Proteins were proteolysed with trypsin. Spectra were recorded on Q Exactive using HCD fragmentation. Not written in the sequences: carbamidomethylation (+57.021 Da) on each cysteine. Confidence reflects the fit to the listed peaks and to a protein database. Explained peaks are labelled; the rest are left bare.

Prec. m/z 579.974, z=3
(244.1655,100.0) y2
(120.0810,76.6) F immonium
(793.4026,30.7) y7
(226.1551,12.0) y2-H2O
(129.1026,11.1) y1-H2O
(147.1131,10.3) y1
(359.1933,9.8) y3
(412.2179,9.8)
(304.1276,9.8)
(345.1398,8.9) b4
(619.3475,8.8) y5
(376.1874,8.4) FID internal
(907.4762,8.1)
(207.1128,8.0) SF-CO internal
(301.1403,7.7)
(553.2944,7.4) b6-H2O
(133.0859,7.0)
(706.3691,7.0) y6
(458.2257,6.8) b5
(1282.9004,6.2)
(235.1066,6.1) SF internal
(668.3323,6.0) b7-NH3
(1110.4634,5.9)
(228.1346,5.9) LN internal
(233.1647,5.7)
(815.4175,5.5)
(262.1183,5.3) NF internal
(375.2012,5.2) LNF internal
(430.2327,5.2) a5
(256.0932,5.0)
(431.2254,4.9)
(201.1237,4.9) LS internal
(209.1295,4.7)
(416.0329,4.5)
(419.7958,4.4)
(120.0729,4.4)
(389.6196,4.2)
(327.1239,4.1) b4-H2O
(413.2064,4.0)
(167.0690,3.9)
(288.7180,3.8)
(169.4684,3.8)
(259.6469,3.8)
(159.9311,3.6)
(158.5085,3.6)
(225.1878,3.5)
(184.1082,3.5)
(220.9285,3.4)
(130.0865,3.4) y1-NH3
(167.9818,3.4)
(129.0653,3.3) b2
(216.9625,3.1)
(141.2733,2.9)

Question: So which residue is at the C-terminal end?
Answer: Lysine, written K.

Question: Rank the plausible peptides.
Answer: AGTDLLNFLSSFIDPK
Chance of being right: 0.99